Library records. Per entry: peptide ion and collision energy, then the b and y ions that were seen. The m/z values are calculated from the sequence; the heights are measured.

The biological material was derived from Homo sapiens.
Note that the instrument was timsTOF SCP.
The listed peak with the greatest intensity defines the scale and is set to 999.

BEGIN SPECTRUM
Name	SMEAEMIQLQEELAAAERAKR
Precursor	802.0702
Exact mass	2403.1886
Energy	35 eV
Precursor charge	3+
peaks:
mass=348.122 | intensity=685 | ion=b3
mass=419.159 | intensity=480 | ion=b4
mass=548.202 | intensity=416 | ion=b5
mass=679.243 | intensity=800 | ion=b6
mass=742.913 | intensity=999 | ion=y13^2+
mass=863.484 | intensity=596 | ion=y15^2+
mass=929.004 | intensity=461 | ion=y16^2+
mass=993.525 | intensity=679 | ion=y17^2+
mass=1093.565 | intensity=416 | ion=y19^2+
END SPECTRUM

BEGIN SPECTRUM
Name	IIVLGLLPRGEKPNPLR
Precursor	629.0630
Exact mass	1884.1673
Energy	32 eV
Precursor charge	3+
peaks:
mass=227.175 | intensity=176 | ion=b2
mass=326.244 | intensity=210 | ion=b3
mass=385.256 | intensity=179 | ion=y3
mass=439.328 | intensity=176 | ion=b4
mass=496.349 | intensity=194 | ion=b5
mass=582.336 | intensity=334 | ion=y10^2+
mass=596.352 | intensity=248 | ion=y5
mass=609.433 | intensity=217 | ion=b6
mass=638.878 | intensity=300 | ion=y11^2+
mass=695.420 | intensity=267 | ion=y12^2+
mass=723.931 | intensity=999 | ion=y13^2+
mass=724.446 | intensity=241 | ion=y6
mass=780.473 | intensity=513 | ion=y14^2+
mass=830.007 | intensity=362 | ion=y15^2+
mass=886.549 | intensity=368 | ion=y16^2+
mass=910.510 | intensity=199 | ion=y8
mass=1163.664 | intensity=233 | ion=y10
END SPECTRUM

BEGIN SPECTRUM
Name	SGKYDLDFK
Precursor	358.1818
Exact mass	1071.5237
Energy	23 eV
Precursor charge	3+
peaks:
mass=273.156 | intensity=243 | ion=b3
mass=276.127 | intensity=472 | ion=b5^2+
mass=294.181 | intensity=426 | ion=y2
mass=409.208 | intensity=796 | ion=y3
mass=436.219 | intensity=553 | ion=b4
mass=464.742 | intensity=46 | ion=y7^2+
mass=493.253 | intensity=441 | ion=y8^2+
mass=522.292 | intensity=786 | ion=y4
mass=551.246 | intensity=999 | ion=b5
mass=637.319 | intensity=289 | ion=y5
mass=800.383 | intensity=664 | ion=y6
END SPECTRUM

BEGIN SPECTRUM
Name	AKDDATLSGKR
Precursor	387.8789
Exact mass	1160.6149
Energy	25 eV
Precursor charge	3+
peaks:
mass=280.679 | intensity=714 | ion=y5^2+
mass=301.643 | intensity=523 | ion=b6^2+
mass=303.214 | intensity=414 | ion=y2
mass=315.166 | intensity=386 | ion=b3
mass=331.203 | intensity=457 | ion=y6^2+
mass=360.235 | intensity=613 | ion=y3
mass=430.193 | intensity=472 | ion=b4
mass=430.211 | intensity=535 | ion=b9^2+
mass=447.267 | intensity=999 | ion=y4
mass=481.749 | intensity=550 | ion=y9^2+
mass=501.230 | intensity=484 | ion=b5
mass=545.796 | intensity=449 | ion=y10^2+
mass=560.352 | intensity=492 | ion=y5
mass=602.278 | intensity=425 | ion=b6
mass=661.399 | intensity=347 | ion=y6
mass=715.362 | intensity=523 | ion=b7
mass=732.436 | intensity=414 | ion=y7
mass=847.463 | intensity=273 | ion=y8
END SPECTRUM

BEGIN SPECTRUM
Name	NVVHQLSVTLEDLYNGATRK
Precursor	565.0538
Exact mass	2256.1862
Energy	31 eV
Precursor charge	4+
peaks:
mass=303.214 | intensity=402 | ion=y2
mass=313.187 | intensity=641 | ion=b3
mass=389.714 | intensity=760 | ion=b7^2+
mass=404.262 | intensity=773 | ion=y3
mass=405.217 | intensity=698 | ion=y7^2+
mass=450.246 | intensity=402 | ion=b4
mass=461.759 | intensity=817 | ion=y8^2+
mass=475.299 | intensity=559 | ion=y4
mass=519.272 | intensity=999 | ion=y9^2+
mass=532.320 | intensity=515 | ion=y5
mass=578.305 | intensity=766 | ion=b5
mass=583.794 | intensity=559 | ion=y10^2+
mass=640.336 | intensity=949 | ion=y11^2+
mass=646.363 | intensity=603 | ion=y6
mass=690.859 | intensity=628 | ion=y12^2+
mass=691.389 | intensity=346 | ion=b6
mass=740.394 | intensity=578 | ion=y13^2+
mass=778.421 | intensity=591 | ion=b7
mass=809.426 | intensity=232 | ion=y7
mass=877.489 | intensity=659 | ion=b8
mass=922.510 | intensity=666 | ion=y8
mass=978.537 | intensity=283 | ion=b9
mass=1037.537 | intensity=440 | ion=y9
mass=1166.580 | intensity=320 | ion=y10
END SPECTRUM

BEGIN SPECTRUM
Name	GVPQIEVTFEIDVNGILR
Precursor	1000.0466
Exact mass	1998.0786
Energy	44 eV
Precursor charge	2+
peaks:
mass=495.293 | intensity=999 | ion=b5
mass=671.420 | intensity=921 | ion=y6
mass=723.404 | intensity=860 | ion=b7
mass=786.447 | intensity=539 | ion=y7
mass=899.531 | intensity=313 | ion=y8
mass=1028.573 | intensity=417 | ion=y9
mass=1375.758 | intensity=400 | ion=y12
END SPECTRUM

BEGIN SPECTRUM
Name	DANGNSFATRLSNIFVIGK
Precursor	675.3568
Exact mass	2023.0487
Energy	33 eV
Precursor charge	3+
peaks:
mass=317.218 | intensity=521 | ion=y3
mass=358.136 | intensity=597 | ion=b4
mass=439.261 | intensity=250 | ion=y8^2+
mass=624.377 | intensity=999 | ion=y11^2+
mass=659.896 | intensity=614 | ion=y12^2+
mass=776.946 | intensity=749 | ion=y14^2+
mass=790.482 | intensity=418 | ion=y7
mass=833.967 | intensity=440 | ion=y15^2+
mass=862.478 | intensity=657 | ion=y16^2+
mass=877.514 | intensity=619 | ion=y8
mass=910.968 | intensity=554 | ion=b17^2+
mass=919.500 | intensity=461 | ion=y17^2+
END SPECTRUM

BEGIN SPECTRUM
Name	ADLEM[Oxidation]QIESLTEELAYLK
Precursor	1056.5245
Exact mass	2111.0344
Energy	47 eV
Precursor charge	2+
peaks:
mass=260.197 | intensity=488 | ion=y2
mass=423.260 | intensity=517 | ion=y3
mass=429.198 | intensity=909 | ion=b4
mass=494.297 | intensity=696 | ion=y4
mass=576.233 | intensity=556 | ion=b5
mass=607.381 | intensity=331 | ion=y5
mass=704.292 | intensity=460 | ion=b6
mass=736.424 | intensity=618 | ion=y6
mass=817.376 | intensity=320 | ion=b7
mass=865.467 | intensity=466 | ion=y7
mass=946.419 | intensity=483 | ion=b8
mass=966.514 | intensity=354 | ion=y8
mass=1079.598 | intensity=303 | ion=y9
mass=1146.535 | intensity=999 | ion=b10
mass=1166.630 | intensity=382 | ion=y10
mass=1247.582 | intensity=286 | ion=b11
mass=1295.673 | intensity=589 | ion=y11
mass=1505.668 | intensity=488 | ion=b13
END SPECTRUM

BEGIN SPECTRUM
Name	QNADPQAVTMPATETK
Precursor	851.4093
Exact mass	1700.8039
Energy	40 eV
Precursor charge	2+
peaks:
mass=243.109 | intensity=293 | ion=b2
mass=248.160 | intensity=404 | ion=y2
mass=314.146 | intensity=746 | ion=b3
mass=377.203 | intensity=457 | ion=y3
mass=429.173 | intensity=768 | ion=b4
mass=478.251 | intensity=382 | ion=y4
mass=526.226 | intensity=338 | ion=b5
mass=549.288 | intensity=284 | ion=y5
mass=646.341 | intensity=999 | ion=y6
mass=654.284 | intensity=355 | ion=b6
mass=725.321 | intensity=235 | ion=b7
mass=777.381 | intensity=386 | ion=y7
mass=824.390 | intensity=302 | ion=b8
mass=878.429 | intensity=315 | ion=y8
mass=925.437 | intensity=155 | ion=b9
mass=977.497 | intensity=457 | ion=y9
mass=1048.534 | intensity=142 | ion=y10
mass=1056.478 | intensity=515 | ion=b10
mass=1176.593 | intensity=191 | ion=y11
mass=1224.568 | intensity=231 | ion=b12
mass=1273.646 | intensity=262 | ion=y12
END SPECTRUM

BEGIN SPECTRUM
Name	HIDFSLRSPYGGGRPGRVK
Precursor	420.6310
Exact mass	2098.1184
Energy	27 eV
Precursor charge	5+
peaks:
mass=251.150 | intensity=446 | ion=b2
mass=366.177 | intensity=362 | ion=b3
mass=385.243 | intensity=553 | ion=y7^2+
mass=413.754 | intensity=386 | ion=y8^2+
mass=435.235 | intensity=999 | ion=b7^2+
mass=442.265 | intensity=840 | ion=y9^2+
mass=459.304 | intensity=195 | ion=y4
mass=478.751 | intensity=509 | ion=b8^2+
mass=513.246 | intensity=223 | ion=b4
mass=523.796 | intensity=521 | ion=y10^2+
mass=556.357 | intensity=708 | ion=y5
mass=615.839 | intensity=434 | ion=y12^2+
mass=820.918 | intensity=151 | ion=b15^2+
mass=867.482 | intensity=326 | ion=y16^2+
END SPECTRUM

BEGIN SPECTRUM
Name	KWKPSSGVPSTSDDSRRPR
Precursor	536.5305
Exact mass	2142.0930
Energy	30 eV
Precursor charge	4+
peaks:
mass=315.182 | intensity=475 | ion=b2
mass=336.207 | intensity=704 | ion=y5^2+
mass=386.211 | intensity=999 | ion=b7^2+
mass=393.720 | intensity=704 | ion=y6^2+
mass=435.745 | intensity=638 | ion=b8^2+
mass=484.272 | intensity=620 | ion=b9^2+
mass=545.273 | intensity=584 | ion=y9^2+
mass=588.789 | intensity=716 | ion=y10^2+
mass=637.316 | intensity=584 | ion=y11^2+
mass=771.415 | intensity=265 | ion=b7
mass=850.919 | intensity=403 | ion=y16^2+
mass=870.483 | intensity=379 | ion=b8
END SPECTRUM

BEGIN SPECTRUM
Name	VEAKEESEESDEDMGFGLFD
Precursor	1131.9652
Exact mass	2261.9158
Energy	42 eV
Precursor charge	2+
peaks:
mass=394.197 | intensity=543 | ion=y3
mass=451.219 | intensity=999 | ion=y4
mass=557.293 | intensity=657 | ion=b5
mass=598.287 | intensity=315 | ion=y5
mass=655.309 | intensity=307 | ion=y6
mass=686.336 | intensity=692 | ion=b6
mass=773.368 | intensity=526 | ion=b7
mass=902.410 | intensity=701 | ion=b8
mass=1031.453 | intensity=193 | ion=b9
END SPECTRUM